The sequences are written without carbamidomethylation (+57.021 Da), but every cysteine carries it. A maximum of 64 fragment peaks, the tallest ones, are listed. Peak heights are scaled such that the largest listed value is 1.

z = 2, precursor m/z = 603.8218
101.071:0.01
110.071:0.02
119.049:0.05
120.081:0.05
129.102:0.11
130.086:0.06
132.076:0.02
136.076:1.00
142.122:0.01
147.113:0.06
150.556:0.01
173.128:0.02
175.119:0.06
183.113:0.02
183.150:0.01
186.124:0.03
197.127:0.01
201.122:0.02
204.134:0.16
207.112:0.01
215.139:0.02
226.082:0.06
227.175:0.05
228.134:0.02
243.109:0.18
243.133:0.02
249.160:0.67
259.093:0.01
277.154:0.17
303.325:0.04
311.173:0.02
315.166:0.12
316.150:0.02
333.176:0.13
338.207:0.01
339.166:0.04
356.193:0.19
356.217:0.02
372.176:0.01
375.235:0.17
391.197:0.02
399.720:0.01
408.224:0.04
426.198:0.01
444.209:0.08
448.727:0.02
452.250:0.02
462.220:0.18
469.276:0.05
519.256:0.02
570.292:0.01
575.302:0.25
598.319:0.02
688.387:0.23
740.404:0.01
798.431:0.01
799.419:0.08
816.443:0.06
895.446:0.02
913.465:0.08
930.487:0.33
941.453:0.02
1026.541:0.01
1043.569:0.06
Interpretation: YINQLLEEGK (99%)
PTMs: none | Molecular formula: C54H87N13O18 | Theoretical neutral mass: 1205.6292 Da | Error: -0.1 ppm | Bond coverage: 9 of 9
Fragment ions:
y1: 147.113
y2: 204.134
y3: 333.176
y4: 462.220
y5: 575.302
y6: 688.387
y7: 816.443
y8: 930.487
y9: 1043.569
b2: 277.154
b3: 391.197
b4: 519.256
y1-H2O: 129.102
y1-NH3: 130.086
y2-H2O: 186.124
y3-H2O: 315.166
y3-NH3: 316.150
y4-H2O: 444.209
y7-H2O: 798.431
y7-NH3: 799.419
y7-H2O^2: 399.720
y8-NH3: 913.465
y9-NH3: 1026.541
a2: 249.160
internal LE-CO: 215.139
internal LL: 227.175
internal IN: 228.134
internal NQ: 243.109
internal LE: 243.133
internal EE: 259.093
internal LLE-H2O: 338.207
internal INQ: 356.193
internal LLE: 356.217
internal LEE: 372.176
internal INQL: 469.276
immonium Q: 101.071
immonium Y: 136.076

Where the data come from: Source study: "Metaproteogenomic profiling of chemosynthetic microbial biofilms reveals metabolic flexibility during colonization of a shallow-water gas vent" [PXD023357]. Sample conditions: organism: microbial mat metagenome (Epsilon- and Gammaproteobacteria); material: filamentous microbial biofilm; setting: shallow-water marine gas vent, about 3 m depth; extract: total protein, Laemmli buffer and urea, in-gel trypsin digest; method: label-free nanoLC-MS/MS, C18, Q Exactive HF, data-dependent acquisition. Protein cleavage by trypsin.